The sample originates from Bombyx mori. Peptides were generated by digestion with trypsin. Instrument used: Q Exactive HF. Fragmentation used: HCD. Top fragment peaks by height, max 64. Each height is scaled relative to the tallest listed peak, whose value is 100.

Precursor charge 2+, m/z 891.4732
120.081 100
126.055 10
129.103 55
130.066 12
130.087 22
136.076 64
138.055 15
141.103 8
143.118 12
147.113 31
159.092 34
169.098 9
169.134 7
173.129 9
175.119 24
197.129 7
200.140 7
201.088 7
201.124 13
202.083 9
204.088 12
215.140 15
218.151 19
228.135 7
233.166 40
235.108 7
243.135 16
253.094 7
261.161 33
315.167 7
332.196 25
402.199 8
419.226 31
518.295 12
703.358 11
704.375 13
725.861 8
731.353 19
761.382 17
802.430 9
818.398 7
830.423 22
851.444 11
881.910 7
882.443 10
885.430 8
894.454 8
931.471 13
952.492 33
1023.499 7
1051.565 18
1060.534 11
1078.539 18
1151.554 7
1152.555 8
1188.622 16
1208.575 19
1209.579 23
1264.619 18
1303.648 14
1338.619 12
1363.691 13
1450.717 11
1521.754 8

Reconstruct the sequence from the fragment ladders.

A neutral mass of 1780.932 Da follows from the precursor at m/z 891.4732 with charge 2+.

From the C-terminus, the y series, with water plus one proton (19.018) as its origin:
y1 147.113: +128.095 = K
y2 218.151: +71.038 = A
y4 419.226: +201.075 = a gap that may be N + S (this step gives no order)
y5 518.295: +99.069 = V
y6 704.375: +186.080 = W
y7 851.444: +147.069 = F
y8 952.492: +101.048 = T
y9 1051.565: +99.073 = V
y10 1188.622: +137.057 = H
y11 1303.648: +115.026 = D
y13 1521.754: +218.106 = a gap that may be A + F (this step gives no order)
From: last y ion; to: whole peptide (MH+); difference: 260.19 = an unresolved gap

The b ions, taken from the N-terminus, build up from a proton (1.007):
b2 261.161: +260.154 = a gap that may be F + L/I (this step gives no order)
b3 332.196: +71.035 = A
b ion 731.353: +399.157 = an unresolved gap
b ion 830.423: +99.070 = V
b ion 931.471: +101.048 = T
b ion 1078.539: +147.068 = F
b ion 1264.619: +186.080 = W
b ion 1363.691: +99.072 = V
b ion 1450.717: +87.026 = S
Beyond the last b ion, up to the whole peptide (MH+, less water): 313.21 = an unresolved gap

Given the precursor mass, the b ion at 332.196 and the y ion at 1303.648 break bonds that are 147.10 apart: F
Given the precursor mass, the b ion at 1450.717 and the y ion at 218.151 break bonds that are 114.08 apart: N

Together the steps give <260.154>AFDHVTFWVSNAK, with each open stretch written as its mass.

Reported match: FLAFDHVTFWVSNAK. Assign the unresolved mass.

The gap of 260.154 is FL, calculated 260.152.
Whole peptide: calculated 1780.894 Da, measured 1780.932.

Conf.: 99%
Assigned peaks: 147.113 (y(1) +K); 218.151 (y(2) +A); 419.226 (y(4) +SN); 518.295 (y(5) +V); 704.375 (y(6) +W); 851.444 (y(7) +F); 952.492 (y(8) +T); 1051.565 (y(9) +V); 1188.622 (y(10) +H); 1303.648 (y(11) +D); 1521.754 (y(13) +AF); 761.382 (y(13)^2); 261.161 (b(2) +FL); 332.196 (b(3) +A); 731.353 (b(6) +FDH); 830.423 (b(7) +V); 931.471 (b(8) +T); 1078.539 (b(9) +F); 1264.619 (b(10) +W); 1363.691 (b(11) +V); 1450.717 (b(12) +S); 725.861 (b(12)^2); 818.398 (b(14)^2 +NA); 129.103 (y(1)-H2O); 130.087 (y(1)-NH3); 200.140 (y(2)-H2O); 201.124 (y(2)-NH3); 315.167 (y(3)-NH3); 402.199 (y(4)-NH3); 1060.534 (b(9)-H2O); 233.166 (a(2)); 703.358 (a(6)); 802.430 (a(7)); 202.083 (internal-SN); 253.094 (internal-DH); 120.081 (Imm-F); 159.092 (Imm-W)